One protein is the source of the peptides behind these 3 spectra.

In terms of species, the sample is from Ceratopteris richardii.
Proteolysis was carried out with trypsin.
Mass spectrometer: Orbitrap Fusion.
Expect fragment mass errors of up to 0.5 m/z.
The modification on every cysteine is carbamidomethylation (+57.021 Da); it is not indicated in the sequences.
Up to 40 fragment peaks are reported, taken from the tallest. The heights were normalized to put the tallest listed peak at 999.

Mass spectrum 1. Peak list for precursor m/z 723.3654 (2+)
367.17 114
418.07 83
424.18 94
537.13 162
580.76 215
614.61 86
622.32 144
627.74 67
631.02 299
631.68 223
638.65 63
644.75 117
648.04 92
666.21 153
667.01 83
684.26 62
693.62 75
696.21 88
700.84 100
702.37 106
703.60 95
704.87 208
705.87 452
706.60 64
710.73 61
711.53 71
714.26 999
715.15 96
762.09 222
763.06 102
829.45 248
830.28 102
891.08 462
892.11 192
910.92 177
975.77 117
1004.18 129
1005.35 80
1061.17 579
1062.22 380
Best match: LATVGLENTEENR (0.99)
Peak assignments:
367.17 114 b4-18
418.07 83 y3
424.18 94 b5-18
537.13 162 b6-18
580.76 215 y10^2+
614.61 86 unknown
622.32 144 unknown
627.74 67 unknown
631.02 299 y5-17 or y11^2+
631.68 223 unknown
638.65 63 unknown
644.75 117 unknown
648.04 92 y5
666.21 153 b7-18
667.01 83 unknown
684.26 62 b7
693.62 75 unknown
696.21 88 unknown
700.84 100 unknown
702.37 106 unknown
703.60 95 unknown
704.87 208 unknown
705.87 452 unknown
706.60 64 unknown
710.73 61 unknown
711.53 71 unknown
714.26 999 prec-18^2+
715.15 96 unknown
762.09 222 y6
763.06 102 y6 isotope
829.45 248 unknown
830.28 102 unknown
891.08 462 y7
892.11 192 y7 isotope
910.92 177 unknown
975.77 117 unknown
1004.18 129 y8
1005.35 80 y8 isotope
1061.17 579 y9
1062.22 380 y9 isotope

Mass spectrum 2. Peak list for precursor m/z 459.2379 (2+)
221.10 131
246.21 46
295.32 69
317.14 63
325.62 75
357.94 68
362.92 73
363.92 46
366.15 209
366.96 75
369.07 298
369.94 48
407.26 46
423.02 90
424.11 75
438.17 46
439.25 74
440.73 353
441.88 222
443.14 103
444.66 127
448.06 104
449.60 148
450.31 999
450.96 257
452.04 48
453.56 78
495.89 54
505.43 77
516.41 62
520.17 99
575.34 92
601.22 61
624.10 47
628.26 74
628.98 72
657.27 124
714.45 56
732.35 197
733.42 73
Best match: ANSEAQLGK (0.95)
Peak assignments:
221.10 131 unknown
246.21 46 unknown
295.32 69 unknown
317.14 63 y3
325.62 75 unknown
357.94 68 unknown
362.92 73 unknown
363.92 46 unknown
366.15 209 unknown
366.96 75 unknown
369.07 298 unknown
369.94 48 unknown
407.26 46 unknown
423.02 90 unknown
424.11 75 unknown
438.17 46 unknown
439.25 74 unknown
440.73 353 unknown
441.88 222 unknown
443.14 103 unknown
444.66 127 unknown
448.06 104 unknown
449.60 148 unknown
450.31 999 prec-18^2+
450.96 257 unknown
452.04 48 unknown
453.56 78 unknown
495.89 54 unknown
505.43 77 unknown
516.41 62 y5
520.17 99 unknown
575.34 92 unknown
601.22 61 b6
624.10 47 unknown
628.26 74 y6-17
628.98 72 unknown
657.27 124 unknown
714.45 56 unknown
732.35 197 y7
733.42 73 y7 isotope

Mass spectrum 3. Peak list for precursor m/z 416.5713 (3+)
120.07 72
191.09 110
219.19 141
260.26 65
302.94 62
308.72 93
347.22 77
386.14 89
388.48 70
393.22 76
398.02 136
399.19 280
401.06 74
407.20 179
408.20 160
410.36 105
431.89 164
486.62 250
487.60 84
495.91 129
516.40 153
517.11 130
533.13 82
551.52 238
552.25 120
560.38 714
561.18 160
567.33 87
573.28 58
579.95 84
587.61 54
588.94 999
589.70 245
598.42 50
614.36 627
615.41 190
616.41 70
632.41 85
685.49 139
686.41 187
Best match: AGEQFVDILKK (0.99)
Peak assignments:
120.07 72 imm(F)
191.09 110 unknown
219.19 141 unknown
260.26 65 unknown
302.94 62 unknown
308.72 93 y5^2+
347.22 77 unknown
386.14 89 b4
388.48 70 y3
393.22 76 y10^3+
398.02 136 unknown
399.19 280 unknown
401.06 74 unknown
407.20 179 unknown
408.20 160 unknown
410.36 105 unknown
431.89 164 y7^2+
486.62 250 unknown
487.60 84 unknown
495.91 129 y8^2+
516.40 153 unknown
517.11 130 unknown
533.13 82 b5
551.52 238 b10^2+ or y9-18^2+
552.25 120 unknown
560.38 714 y9^2+
561.18 160 unknown
567.33 87 unknown
573.28 58 unknown
579.95 84 unknown
587.61 54 unknown
588.94 999 y10^2+
589.70 245 unknown
598.42 50 y5-18
614.36 627 b6-18
615.41 190 b6-18 isotope
616.41 70 unknown
632.41 85 b6
685.49 139 unknown
686.41 187 unknown

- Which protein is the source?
  Fructose-bisphosphate aldolase (KP509_21G074600, A0A8T2SEK4).

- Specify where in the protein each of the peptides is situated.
  LATVGLENTEENR (83-95), AGEQFVDILKK (128-138), ANSEAQLGK (372-380).

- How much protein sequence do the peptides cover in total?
  The peptides cover 33 of the 404 residues, i.e. 8%.